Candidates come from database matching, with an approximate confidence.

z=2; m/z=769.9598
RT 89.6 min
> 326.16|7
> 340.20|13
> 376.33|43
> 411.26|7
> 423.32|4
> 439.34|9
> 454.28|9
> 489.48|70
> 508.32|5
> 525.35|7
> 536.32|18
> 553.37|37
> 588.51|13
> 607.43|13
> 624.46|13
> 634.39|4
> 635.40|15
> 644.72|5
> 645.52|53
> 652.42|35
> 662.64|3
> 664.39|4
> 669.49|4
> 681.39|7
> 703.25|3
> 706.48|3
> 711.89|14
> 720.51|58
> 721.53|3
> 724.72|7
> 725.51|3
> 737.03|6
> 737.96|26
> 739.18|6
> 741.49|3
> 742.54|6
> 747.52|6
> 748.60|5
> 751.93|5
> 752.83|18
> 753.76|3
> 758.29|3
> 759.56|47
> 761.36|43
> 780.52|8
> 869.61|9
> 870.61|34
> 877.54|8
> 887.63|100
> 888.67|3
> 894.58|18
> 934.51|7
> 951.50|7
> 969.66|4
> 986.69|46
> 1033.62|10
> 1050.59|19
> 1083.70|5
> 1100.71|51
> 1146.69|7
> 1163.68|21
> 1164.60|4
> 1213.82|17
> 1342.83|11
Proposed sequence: VPELNVQNGVLK[TMT6plex]
ID confidence: 99%
Modifications: a TMT 6/10/11-plex tag on K12
Chemical formula: C66[13C]4H120N17[15N]O20
Theoretical neutral mass: 1537.9031 Da
Precursor error: +1.3 ppm
Explained intensity: 84%
Bond coverage: 11 of 11
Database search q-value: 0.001
Source protein: Splicing factor 3B subunit 1 (SF3B1, O75533)
Location: 1138-1149
Assignments: y1 = 376.33 | y2 = 489.48 | y3 = 588.51 | y4 = 645.52 | y5 = 759.56 | y6 = 887.63 | y7 = 986.69 | y8 = 1100.71 | y9 = 1213.82 | y9^2 = 607.43 | y10 = 1342.83 | y11^2 = 720.51 | b3 = 326.16 | b4 = 439.34 | b5 = 553.37 | b6 = 652.42 | b7 = 780.52 | b8 = 894.58 | b9 = 951.50 | b10 = 1050.59 | b11 = 1163.68 | y5-H2O = 741.49 | y5-NH3 = 742.54 | y6-H2O = 869.61 | y6-NH3 = 870.61 | y7-NH3 = 969.66 | y8-NH3 = 1083.70 | b5-NH3 = 536.32 | b6-H2O = 634.39 | b6-NH3 = 635.40 | b8-NH3 = 877.54 | b9-NH3 = 934.51 | b10-NH3 = 1033.62 | b11-NH3 = 1146.69 | a4 = 411.26 | a5 = 525.35 | a6 = 624.46 | precursor-H2O^2 = 761.36 | y6 M+1 = 888.67 | b11 M+1 = 1164.60

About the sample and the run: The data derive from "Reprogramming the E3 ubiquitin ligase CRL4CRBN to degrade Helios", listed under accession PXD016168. This sample is of Homo sapiens origin. Sample details: run type: fraction series; strain: Jurkat; material: cells; health: T-cell acute lymphoblastic leukemia cell line; time: 4 hours; tmt channels: vehicle (DMSO) x3, ALV1 1 µM, ALV2 1 µM; fraction: 8. Digestion was done with trypsin. Instrument and fragmentation method: Orbitrap Fusion Lumos, CID. Low-resolution MS/MS; allow 0.5 m/z on fragment masses.